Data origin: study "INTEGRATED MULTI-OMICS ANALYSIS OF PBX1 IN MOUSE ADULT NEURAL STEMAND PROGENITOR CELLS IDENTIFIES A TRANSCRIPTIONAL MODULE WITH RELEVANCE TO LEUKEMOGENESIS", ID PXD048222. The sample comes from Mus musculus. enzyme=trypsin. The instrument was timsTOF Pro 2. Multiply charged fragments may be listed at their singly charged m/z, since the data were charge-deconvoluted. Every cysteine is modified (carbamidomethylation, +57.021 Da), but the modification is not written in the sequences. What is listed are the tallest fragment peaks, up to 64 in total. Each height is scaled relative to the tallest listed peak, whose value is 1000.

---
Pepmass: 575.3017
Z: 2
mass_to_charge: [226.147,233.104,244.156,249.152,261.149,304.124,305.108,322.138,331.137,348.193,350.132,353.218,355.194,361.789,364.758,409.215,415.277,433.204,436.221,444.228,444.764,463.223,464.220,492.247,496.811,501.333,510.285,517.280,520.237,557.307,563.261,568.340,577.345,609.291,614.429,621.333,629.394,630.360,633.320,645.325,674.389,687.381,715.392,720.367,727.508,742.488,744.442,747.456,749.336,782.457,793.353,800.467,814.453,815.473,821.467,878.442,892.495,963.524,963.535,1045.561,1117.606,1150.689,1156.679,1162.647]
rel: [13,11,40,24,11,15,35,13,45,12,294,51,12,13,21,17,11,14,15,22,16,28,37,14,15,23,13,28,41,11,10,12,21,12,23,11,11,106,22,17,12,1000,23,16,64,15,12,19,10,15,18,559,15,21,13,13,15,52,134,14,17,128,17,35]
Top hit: DAYIGLCLPK
P(correct): 0.99
Other contenders: nothing close
PTMs: only the fixed ones
Calculated monoisotopic mass: 1148.5900 Da
Precursor mass error: -1.0 ppm
Intensity explained: 67%
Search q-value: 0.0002
Protein match: PAX3- and PAX7-binding protein 1 (Paxbp1, P58501)
Neutral mass: 1148.589 Da
Order taken from the database: D1-A2, L8-K10
Ions assigned:
322.138 → a3
350.132 → b3
444.228 → internal-IGLC
463.223 → b4
517.280 → y4
520.237 → b5
630.360 → y5
633.320 → b6
687.381 → y6
793.353 → b7
800.467 → y7
963.535 → y8